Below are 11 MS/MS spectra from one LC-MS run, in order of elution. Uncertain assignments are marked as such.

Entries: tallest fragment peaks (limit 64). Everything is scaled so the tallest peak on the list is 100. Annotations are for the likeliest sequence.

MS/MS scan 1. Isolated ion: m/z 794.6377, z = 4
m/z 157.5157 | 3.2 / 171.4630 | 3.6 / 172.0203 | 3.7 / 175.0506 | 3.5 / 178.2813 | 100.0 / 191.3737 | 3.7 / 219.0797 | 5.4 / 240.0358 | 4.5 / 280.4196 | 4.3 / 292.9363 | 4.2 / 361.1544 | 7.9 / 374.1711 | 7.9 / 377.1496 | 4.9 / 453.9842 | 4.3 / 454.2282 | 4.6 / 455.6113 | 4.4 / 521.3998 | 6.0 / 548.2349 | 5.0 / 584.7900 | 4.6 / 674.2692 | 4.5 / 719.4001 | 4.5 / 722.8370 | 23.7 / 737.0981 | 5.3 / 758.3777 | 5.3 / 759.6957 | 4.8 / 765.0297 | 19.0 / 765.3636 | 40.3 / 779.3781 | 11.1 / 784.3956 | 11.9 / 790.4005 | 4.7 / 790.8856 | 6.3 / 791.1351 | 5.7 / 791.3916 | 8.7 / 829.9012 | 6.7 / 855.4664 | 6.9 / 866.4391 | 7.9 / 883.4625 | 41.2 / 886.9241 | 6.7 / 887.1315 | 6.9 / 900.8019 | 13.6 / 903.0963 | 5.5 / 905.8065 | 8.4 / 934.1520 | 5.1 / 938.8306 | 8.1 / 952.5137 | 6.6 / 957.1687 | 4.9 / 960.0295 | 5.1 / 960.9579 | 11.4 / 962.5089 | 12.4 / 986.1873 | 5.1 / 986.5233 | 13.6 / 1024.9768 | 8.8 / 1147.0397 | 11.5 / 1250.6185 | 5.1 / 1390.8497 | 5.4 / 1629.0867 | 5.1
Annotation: 374.17 internal PFE | 722.84 y14^2 | 765.03 y21^3 | 765.36 y21^3+i | 779.38 y15^2 | 784.40 b8 | 829.90 y16^2 | 855.47 a9 | 866.44 b16^2 | 883.46 b9 | 886.92 y17^2 | 962.51 b10-H2O | 1024.98 y19^2 | 1147.04 y21^2
Candidate peptides:
#1 EAIREAGGVPFEFNTIGVDDGIAM[Oxidation]GHIGMR	45%
#2 EAIREAGGVPFEFNTIGVDDGIAMGHIGM[Oxidation]R	15%
Too few site-determining ions to place the modification firmly.
Measured neutral mass: 3174.522 Da

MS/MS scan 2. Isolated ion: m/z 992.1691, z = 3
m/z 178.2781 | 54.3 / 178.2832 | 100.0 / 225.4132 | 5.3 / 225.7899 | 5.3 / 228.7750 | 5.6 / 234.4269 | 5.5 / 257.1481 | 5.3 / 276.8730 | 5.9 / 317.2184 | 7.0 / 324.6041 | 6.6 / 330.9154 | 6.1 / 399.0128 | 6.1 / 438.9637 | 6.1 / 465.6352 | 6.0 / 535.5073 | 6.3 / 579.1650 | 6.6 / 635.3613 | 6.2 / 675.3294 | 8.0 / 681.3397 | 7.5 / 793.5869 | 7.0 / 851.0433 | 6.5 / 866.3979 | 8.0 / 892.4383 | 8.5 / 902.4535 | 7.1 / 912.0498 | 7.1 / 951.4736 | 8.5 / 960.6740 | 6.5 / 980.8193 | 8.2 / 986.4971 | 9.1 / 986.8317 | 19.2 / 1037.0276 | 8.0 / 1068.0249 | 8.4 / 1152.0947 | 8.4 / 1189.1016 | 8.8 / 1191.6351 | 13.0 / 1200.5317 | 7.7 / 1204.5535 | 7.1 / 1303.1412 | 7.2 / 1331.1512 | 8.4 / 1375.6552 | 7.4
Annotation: 317.22 y3 | 675.33 y7 | 866.40 b9 | 892.44 y18^2 | 902.45 y10 | 986.50 prec-NH3^3 | 986.83 prec-NH3^3+i | 1037.03 b20^2 | 1191.64 b12 | 1375.66 y14
Candidate peptides:
#1 GLLGHSDADVLLHTVADAC[+71.0371]LGAVGEGDIGK	60%
Measured neutral mass: 2973.485 Da

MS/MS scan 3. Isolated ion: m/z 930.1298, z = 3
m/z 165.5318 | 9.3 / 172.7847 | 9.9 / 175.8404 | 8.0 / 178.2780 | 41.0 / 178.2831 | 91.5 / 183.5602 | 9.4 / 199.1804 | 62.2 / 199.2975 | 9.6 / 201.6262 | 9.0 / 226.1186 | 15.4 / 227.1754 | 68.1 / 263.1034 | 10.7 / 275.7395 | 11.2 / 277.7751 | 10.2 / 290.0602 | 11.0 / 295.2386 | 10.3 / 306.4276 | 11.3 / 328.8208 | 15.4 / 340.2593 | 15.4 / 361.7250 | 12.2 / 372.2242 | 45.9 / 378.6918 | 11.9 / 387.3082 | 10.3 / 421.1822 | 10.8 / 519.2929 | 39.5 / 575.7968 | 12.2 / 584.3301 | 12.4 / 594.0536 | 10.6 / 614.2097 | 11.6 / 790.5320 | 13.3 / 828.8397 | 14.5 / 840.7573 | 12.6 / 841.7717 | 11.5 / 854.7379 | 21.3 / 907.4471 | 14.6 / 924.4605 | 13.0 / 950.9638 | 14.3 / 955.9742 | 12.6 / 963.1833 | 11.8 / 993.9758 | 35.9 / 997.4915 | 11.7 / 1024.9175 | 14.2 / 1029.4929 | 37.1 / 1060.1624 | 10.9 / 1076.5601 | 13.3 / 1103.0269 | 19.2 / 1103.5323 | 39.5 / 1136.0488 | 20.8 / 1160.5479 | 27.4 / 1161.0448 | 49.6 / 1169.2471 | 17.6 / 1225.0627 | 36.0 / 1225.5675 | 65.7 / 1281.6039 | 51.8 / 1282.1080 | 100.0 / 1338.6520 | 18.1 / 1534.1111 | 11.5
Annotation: 199.18 a2 | 227.18 b2 | 340.26 b3 | 372.22 y3 | 519.29 y4 | 584.33 b5 | 854.74 y22^3 | 924.46 prec-NH3^3 | 993.98 y17^2 | 997.49 y18-CH4SO^2 | 1029.49 y18^2 | 1076.56 y9 | 1103.03 y19^2 | 1103.53 y19^2+i | 1160.55 y20^2 | 1161.04 y20^2+i | 1225.06 y21^2 | 1225.57 y21^2+i | 1281.60 y22^2 | 1282.11 y22^2+i
Candidate peptides:
#1 ILLEDFASGYM[Oxidation]QAEKEESLVFPQK	90%
Monoisotopic mass: 2787.3677 Da; Precursor error: -0.0 ppm; Protein: Surfactin synthase subunit 2 (srfAB, Q04747); Location: 3262-3285; Measured neutral mass: 2787.368 Da

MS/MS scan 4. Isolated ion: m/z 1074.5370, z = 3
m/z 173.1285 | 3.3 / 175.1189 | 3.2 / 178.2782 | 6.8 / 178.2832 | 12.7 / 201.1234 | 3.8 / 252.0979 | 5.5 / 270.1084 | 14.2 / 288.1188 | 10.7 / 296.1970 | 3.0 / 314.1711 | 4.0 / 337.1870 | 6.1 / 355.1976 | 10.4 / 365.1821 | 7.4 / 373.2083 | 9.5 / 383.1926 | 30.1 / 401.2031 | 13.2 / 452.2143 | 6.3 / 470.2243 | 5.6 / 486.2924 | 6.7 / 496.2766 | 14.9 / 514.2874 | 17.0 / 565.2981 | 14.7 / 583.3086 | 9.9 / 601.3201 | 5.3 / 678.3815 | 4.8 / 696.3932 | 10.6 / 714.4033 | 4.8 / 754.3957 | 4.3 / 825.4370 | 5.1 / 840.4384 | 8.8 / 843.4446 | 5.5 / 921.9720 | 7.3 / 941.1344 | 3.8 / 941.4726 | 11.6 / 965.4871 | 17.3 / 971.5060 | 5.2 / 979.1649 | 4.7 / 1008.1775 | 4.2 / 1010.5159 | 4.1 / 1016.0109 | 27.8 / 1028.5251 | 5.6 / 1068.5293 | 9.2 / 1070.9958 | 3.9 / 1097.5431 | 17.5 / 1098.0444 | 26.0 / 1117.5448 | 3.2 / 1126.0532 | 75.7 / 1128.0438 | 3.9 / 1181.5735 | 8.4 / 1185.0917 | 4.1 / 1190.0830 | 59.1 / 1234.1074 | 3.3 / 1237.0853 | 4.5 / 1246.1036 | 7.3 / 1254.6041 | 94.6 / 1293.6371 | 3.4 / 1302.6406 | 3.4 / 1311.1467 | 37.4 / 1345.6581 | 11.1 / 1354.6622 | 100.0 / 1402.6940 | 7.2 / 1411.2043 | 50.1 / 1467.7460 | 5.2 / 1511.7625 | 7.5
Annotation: 173.13 internal SI-CO | 175.12 y1 | 201.12 internal SI | 270.11 b3-H2O | 288.12 b3 | 373.21 a4 | 383.19 b4-H2O | 401.20 b4 | 486.29 a5 | 496.28 b5-H2O | 514.29 b5 | 583.31 b6-H2O | 601.32 b6 | 696.39 b7-H2O | 714.40 b7 | 754.40 y13^2 | 825.44 b8-H2O | 840.44 y15^2 | 843.44 b8 | 921.97 y16^2 | 965.49 y17^2 | 971.51 b9 | 1010.52 b10-H2O | 1016.01 y18^2 | 1028.53 b10 | 1068.53 prec-H2O^3 | 1097.54 y19^2 | 1098.04 y19^2+i | 1117.54 y20-NH3^2 | 1126.05 y20^2 | 1181.57 y21-NH3^2 | 1190.08 y21^2 | 1254.60 y22^2 | 1302.64 y23-NH3^2 | 1311.15 y23^2 | 1345.66 y24-H2O^2 | 1354.66 y24^2 | 1402.69 y25-NH3^2 | 1411.20 y25^2 | 1467.75 y26^2
Candidate peptides:
#1 EASILSLEQGYTSYTANAGLYSLREEISR	99%
Monoisotopic mass: 3220.5888 Da; Precursor error: +0.1 ppm; Protein: Putative aminotransferase YugH (yugH, Q795M6); Location: 48-76; Measured neutral mass: 3220.589 Da

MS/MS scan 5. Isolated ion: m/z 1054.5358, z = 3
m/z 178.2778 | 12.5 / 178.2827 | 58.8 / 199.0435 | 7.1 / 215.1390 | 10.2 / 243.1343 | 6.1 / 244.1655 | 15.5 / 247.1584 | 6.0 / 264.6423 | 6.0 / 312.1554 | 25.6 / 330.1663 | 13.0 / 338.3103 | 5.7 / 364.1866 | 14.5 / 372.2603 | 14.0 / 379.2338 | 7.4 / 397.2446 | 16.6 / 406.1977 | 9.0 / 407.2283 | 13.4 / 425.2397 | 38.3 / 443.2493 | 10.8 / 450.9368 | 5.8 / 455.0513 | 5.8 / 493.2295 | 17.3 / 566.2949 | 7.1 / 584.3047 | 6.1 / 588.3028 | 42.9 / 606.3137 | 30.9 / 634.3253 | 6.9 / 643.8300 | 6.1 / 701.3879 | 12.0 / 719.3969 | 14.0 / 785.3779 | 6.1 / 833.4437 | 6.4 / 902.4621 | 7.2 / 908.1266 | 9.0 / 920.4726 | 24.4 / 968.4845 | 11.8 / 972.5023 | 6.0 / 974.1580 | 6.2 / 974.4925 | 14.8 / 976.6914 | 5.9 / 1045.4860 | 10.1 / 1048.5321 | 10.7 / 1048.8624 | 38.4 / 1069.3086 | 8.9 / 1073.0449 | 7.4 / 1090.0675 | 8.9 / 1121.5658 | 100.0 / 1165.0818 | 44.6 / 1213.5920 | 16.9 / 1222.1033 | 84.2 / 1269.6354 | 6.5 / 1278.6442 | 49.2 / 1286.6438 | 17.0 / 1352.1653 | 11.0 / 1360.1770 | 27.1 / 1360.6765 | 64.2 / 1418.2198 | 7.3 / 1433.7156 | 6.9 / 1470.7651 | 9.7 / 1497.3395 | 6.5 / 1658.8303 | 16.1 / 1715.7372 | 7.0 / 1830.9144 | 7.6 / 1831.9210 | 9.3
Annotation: 215.14 a2 | 243.13 b2 | 244.17 y2 | 312.16 b3-H2O | 330.17 b3 | 364.19 internal SLY | 372.26 y3 | 425.24 b4-H2O | 443.25 b4 | 493.23 internal IYDT | 588.30 b5-H2O | 606.31 b5 | 643.83 y10^2 | 701.39 b6-H2O | 719.40 b6 | 833.44 b7 | 902.46 b8-H2O | 920.47 b8 | 972.50 y17^2 | 1048.53 prec-H2O^3 | 1048.86 prec-NH3^3 | 1073.04 y20^2 | 1121.57 y21^2 | 1165.08 y22^2 | 1213.59 y23-NH3^2 | 1222.10 y23^2 | 1278.64 y24^2 | 1286.64 y10 | 1360.18 y25^2 | 1360.68 y25^2+i | 1470.77 y12 | 1658.83 y14 | 1830.91 y16 | 1831.92 y16+i
Candidate peptides:
#1 EISLYINSPGGSITAGMAIYDTM[Oxidation]QFIKPK	99%
Monoisotopic mass: 3160.5825 Da; Precursor error: +1.0 ppm; Protein: ATP-dependent Clp protease proteolytic subunit (clpP, P80244); Location: 59-87; Measured neutral mass: 3160.586 Da

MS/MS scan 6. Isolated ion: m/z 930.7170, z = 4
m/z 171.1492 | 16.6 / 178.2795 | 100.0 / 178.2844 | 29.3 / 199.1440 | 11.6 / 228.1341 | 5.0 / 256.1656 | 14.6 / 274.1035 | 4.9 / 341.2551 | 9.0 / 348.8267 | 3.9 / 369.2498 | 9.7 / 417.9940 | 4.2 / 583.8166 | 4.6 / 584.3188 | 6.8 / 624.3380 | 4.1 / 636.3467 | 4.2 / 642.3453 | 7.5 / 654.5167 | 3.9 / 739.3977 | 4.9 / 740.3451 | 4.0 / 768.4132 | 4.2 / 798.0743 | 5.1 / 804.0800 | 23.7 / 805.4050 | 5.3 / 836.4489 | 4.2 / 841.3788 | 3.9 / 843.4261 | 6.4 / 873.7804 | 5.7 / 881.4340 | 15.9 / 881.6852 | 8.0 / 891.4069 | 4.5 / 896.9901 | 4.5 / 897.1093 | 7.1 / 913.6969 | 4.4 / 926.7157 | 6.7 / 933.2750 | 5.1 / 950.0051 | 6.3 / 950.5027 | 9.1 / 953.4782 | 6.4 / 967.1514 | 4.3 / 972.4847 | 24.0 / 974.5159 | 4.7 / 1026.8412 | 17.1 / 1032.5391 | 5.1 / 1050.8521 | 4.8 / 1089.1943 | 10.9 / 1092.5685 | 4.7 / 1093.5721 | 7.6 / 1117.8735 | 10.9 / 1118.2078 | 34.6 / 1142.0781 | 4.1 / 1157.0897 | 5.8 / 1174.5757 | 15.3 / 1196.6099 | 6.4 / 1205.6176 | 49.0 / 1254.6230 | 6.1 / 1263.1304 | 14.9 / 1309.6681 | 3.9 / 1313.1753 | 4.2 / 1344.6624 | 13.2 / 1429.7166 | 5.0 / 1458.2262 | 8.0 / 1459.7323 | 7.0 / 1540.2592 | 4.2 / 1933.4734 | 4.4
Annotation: 171.15 a2 | 199.14 b2 | 228.13 internal GGL | 256.17 b3 | 274.10 internal SDA | 341.26 a4 | 369.25 b4 | 583.82 y10^2 | 624.34 b7-H2O | 642.35 b7 | 739.40 y7 | 804.08 y21^3 | 805.41 b8 | 950.01 y16^2 | 950.50 y16^2+i | 953.48 y25^3 | 972.48 y26^3 | 1026.84 y27^3 | 1032.54 b11 | 1092.57 y19^2 | 1117.87 y30^3 | 1118.21 y30^3+i | 1157.09 y20^2 | 1174.58 y32^3 | 1196.61 y21-H2O^2 | 1205.62 y21^2 | 1254.62 y22-NH3^2 | 1263.13 y22^2 | 1344.66 y23^2 | 1429.72 y25^2 | 1458.23 y26^2
Candidate peptides:
#1 VVGISDAYGGLYDPEGLDIDYLLDRRDSFGTVTK	90%
Monoisotopic mass: 3718.8366 Da; Precursor error: +0.6 ppm; Protein: Cryptic catabolic NAD-specific glutamate dehydrogenase GudB (gudB, P50735); Location: 250-283; Measured neutral mass: 3718.839 Da

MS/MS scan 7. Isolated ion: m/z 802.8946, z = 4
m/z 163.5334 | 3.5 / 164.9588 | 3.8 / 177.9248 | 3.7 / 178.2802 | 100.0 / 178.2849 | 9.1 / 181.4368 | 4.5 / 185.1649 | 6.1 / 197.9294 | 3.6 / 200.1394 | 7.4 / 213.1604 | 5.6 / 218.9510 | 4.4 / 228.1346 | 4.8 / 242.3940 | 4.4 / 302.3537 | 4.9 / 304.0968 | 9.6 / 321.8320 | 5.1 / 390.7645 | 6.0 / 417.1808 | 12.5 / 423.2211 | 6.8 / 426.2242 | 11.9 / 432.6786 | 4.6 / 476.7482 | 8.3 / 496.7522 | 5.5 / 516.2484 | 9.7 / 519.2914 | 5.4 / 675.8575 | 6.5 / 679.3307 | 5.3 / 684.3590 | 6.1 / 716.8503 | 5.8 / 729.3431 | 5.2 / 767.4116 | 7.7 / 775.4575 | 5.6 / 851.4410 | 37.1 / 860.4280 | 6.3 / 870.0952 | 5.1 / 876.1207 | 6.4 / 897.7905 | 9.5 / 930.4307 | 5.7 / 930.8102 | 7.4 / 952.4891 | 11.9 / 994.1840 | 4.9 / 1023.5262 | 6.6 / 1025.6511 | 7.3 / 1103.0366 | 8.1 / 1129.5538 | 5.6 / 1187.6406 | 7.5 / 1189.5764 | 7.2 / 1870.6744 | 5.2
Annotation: 200.14 a2 | 228.13 b2 | 426.22 y7^2 | 476.75 y8^2 | 675.86 b12^2 | 851.44 y7 | 952.49 y8 | 1023.53 y9 | 1187.64 b11
Candidate peptides:
#1 NIPVHILAEAEYSIEEEM[Oxidation]TATPADFFVR	60%
Measured neutral mass: 3207.549 Da

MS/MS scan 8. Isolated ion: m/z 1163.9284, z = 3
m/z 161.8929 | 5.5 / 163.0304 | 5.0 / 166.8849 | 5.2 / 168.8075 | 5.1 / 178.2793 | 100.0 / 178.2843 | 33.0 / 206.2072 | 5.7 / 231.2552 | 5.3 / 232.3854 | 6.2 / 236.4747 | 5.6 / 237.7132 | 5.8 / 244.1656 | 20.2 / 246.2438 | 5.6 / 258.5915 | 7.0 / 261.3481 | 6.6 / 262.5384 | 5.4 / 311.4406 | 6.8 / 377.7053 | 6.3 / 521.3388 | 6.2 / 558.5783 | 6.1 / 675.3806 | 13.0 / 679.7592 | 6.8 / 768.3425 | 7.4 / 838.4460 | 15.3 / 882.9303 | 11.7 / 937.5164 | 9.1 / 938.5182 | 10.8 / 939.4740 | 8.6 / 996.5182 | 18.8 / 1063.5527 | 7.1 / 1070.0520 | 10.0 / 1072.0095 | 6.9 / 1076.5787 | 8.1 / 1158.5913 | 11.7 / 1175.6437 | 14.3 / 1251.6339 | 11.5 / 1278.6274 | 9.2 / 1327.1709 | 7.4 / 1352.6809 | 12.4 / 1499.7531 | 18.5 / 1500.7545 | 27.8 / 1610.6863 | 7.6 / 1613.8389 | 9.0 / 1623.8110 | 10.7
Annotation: 244.17 y2 | 675.38 y6 | 838.45 y7 | 882.93 b18^2 | 937.52 y8 | 938.52 y8+i | 939.47 b19^2 | 1076.58 b10 | 1175.64 b11 | 1251.63 y11 | 1352.68 y12 | 1499.75 y13 | 1500.75 y13+i | 1623.81 b31^2
Candidate peptides:
#1 LVEQGAEHVIVSMAGDGALLFTNEAVYFANVPK	90%
Monoisotopic mass: 3488.7650 Da; Precursor error: -0.5 ppm; Protein: 1-phosphofructokinase (fruK, O31714); Location: 206-238; Measured neutral mass: 3488.763 Da

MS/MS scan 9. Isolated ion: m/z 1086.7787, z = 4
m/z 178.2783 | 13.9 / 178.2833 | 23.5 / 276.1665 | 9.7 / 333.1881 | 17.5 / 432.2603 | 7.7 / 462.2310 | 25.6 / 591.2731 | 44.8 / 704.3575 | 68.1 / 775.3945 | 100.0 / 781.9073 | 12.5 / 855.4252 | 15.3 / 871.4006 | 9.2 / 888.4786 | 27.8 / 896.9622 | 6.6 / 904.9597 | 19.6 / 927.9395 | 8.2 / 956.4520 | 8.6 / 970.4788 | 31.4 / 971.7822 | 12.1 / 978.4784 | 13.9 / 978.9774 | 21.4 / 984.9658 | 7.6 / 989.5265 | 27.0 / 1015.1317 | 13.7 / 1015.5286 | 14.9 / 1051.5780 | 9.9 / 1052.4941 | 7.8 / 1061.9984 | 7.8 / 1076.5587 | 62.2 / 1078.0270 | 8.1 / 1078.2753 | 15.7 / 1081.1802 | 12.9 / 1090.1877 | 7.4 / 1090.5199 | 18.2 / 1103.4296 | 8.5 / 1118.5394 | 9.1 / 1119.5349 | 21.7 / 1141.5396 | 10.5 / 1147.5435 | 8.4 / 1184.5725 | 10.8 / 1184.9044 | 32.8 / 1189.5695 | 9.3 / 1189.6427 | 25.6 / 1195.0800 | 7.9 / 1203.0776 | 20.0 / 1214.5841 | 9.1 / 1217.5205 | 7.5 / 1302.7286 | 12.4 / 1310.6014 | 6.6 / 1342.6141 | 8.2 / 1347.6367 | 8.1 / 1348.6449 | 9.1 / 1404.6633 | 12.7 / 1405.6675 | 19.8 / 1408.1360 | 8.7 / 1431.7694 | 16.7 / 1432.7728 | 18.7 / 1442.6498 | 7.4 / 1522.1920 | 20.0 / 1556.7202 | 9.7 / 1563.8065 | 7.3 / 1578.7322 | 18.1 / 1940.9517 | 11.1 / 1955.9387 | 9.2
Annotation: 276.17 y2 | 333.19 y3 | 462.23 y4 | 591.27 y5 | 704.36 y6 | 775.39 y7 | 781.91 b15^2 | 855.43 b16^2 | 888.48 y8 | 904.96 b17^2 | 978.48 b18^2 | 978.98 b18^2+i | 989.53 y9 | 1051.58 b10 | 1076.56 y10 | 1189.64 y11 | 1195.08 y22^2 | 1302.73 y12 | 1431.77 y13 | 1432.77 y13+i | 1955.94 b18
Candidate peptides:
#1 TTDVTGIIHLPEGVEM[Oxidation]VM[Oxidation]PGDNTEMNVELISTIAIEEGTR	65%
#2 TTDVTGIIHLPEGVEM[Oxidation]VMPGDNTEM[Oxidation]NVELISTIAIEEGTR	20%
Too few site-determining ions to place the modification firmly.
Protein: Elongation factor Tu (tuf, P33166); Location: 337-376; Measured neutral mass: 4343.086 Da

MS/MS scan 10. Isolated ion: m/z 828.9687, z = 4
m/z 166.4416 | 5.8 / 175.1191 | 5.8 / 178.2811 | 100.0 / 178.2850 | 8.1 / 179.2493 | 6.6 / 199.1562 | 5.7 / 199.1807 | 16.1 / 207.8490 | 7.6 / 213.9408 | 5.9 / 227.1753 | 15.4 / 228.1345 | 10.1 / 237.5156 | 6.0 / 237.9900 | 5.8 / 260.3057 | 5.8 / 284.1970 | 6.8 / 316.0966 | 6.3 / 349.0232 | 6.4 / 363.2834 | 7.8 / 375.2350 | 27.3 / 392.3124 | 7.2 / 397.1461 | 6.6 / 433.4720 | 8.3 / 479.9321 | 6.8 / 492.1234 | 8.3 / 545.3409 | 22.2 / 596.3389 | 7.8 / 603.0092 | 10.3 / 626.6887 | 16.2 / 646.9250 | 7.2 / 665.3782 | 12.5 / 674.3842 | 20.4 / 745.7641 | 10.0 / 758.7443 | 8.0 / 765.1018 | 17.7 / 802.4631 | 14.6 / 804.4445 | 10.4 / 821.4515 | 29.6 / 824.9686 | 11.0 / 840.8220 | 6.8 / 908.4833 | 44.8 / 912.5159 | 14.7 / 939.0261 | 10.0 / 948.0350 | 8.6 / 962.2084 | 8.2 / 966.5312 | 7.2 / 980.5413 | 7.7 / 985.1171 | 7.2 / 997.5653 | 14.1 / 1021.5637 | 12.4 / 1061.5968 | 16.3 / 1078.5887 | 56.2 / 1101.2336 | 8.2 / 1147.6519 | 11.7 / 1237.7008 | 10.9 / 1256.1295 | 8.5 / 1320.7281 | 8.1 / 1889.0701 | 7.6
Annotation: 175.12 y1 | 199.18 a2 | 227.18 b2 | 228.13 internal VQ | 284.20 b3 | 375.24 y3 | 545.34 y5 | 596.34 y11^2 | 674.38 y6 | 821.45 y7 | 908.48 y8 | 912.52 b18^2 | 939.03 b19-H2O^2 | 948.04 b19^2 | 997.57 b20^2 | 1021.56 y9 | 1061.60 b21^2 | 1078.59 y10 | 1237.70 b25-H2O^2
Candidate peptides:
#1 LIGVSSTLSGIRPEIAQTAVQLGLSFEGISLR	90%
Monoisotopic mass: 3311.8453 Da; Precursor error: +0.1 ppm; Protein: RsbT co-antagonist protein RsbRC (rsbRC, O31856); Location: 235-266; Measured neutral mass: 3311.846 Da

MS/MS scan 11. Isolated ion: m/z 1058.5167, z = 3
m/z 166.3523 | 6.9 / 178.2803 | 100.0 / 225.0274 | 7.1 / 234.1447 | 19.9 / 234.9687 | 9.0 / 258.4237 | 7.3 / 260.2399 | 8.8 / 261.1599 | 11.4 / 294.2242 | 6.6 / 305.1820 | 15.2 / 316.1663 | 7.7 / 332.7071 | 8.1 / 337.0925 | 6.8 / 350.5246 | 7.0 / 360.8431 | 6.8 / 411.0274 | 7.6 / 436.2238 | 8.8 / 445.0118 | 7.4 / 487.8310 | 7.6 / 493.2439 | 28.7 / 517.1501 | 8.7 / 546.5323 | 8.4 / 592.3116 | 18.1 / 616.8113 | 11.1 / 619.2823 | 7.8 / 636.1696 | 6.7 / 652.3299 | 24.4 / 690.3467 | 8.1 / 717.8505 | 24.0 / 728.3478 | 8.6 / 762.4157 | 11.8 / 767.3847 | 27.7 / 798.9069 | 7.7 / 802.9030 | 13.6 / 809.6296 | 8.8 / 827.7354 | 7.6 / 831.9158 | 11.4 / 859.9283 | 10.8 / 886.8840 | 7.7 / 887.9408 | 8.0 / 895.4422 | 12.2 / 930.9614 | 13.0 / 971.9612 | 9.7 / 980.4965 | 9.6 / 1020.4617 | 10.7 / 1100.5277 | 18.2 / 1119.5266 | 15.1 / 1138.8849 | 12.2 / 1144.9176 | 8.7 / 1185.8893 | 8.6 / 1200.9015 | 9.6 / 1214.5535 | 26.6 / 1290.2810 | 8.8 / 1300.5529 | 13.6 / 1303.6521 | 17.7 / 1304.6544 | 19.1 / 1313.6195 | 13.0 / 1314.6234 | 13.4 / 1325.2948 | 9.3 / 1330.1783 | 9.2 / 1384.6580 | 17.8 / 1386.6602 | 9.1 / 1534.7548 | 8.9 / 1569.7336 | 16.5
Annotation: 234.14 y2 | 305.18 y3 | 316.17 internal IAM | 436.22 y4 | 493.24 y5 | 592.31 y6 | 690.35 b6 | 728.35 y14^2 | 762.42 y8 | 1020.46 b9 | 1119.53 b10 | 1214.55 y11 | 1303.65 b12 | 1304.65 b12+i | 1313.62 y12 | 1314.62 y12+i | 1384.66 y13 | 1569.73 y16
Candidate peptides:
#1 YGQIDISNEVIAMVAGGAAVDC[+71.0371]YGIVGMASK	90%
Protein: Uncharacterized protein YloU (yloU, O34318); Location: 9-39; Measured neutral mass: 3172.528 Da

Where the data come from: In terms of species, the sample is from Bacillus subtilis subsp. subtilis str. 168. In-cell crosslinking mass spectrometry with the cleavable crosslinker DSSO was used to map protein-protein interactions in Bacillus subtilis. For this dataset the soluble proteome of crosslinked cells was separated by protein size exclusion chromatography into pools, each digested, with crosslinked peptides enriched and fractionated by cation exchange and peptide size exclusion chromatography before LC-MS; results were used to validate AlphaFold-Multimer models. Recorded for this sample: strain: 168; material: cells, soluble proteome; treatment: in-cell crosslinking with DSSO; extract: crosslinked peptides enriched by cation exchange and size exclusion chromatography. The proteins were cleaved with trypsin. The peptides were measured on Orbitrap Fusion Lumos.